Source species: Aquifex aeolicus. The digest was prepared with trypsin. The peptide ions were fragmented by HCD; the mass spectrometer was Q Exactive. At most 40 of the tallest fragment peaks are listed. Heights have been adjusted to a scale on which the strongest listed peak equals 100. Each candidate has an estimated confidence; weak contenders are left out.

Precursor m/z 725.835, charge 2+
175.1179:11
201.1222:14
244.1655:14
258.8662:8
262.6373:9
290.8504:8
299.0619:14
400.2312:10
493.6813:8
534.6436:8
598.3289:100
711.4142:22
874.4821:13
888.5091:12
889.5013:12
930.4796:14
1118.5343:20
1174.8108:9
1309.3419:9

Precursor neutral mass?
1449.655 Da. Working: subtract the proton mass 1.00728 from the m/z, then multiply by 2.

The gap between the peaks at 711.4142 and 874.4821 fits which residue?
The difference is 163.0679, which corresponds to tyrosine (Y), residue mass 163.0633.

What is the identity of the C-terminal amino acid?
That is arginine (R).

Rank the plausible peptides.
NAM[Oxidation]DEYIPTPQR
Probability: 0.99

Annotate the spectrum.
598.3289,y5
711.4142,y6
1118.5343,y9
874.4821,y7
175.1179,y1
400.2312,y3

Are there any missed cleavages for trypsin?
Missed sites: 0.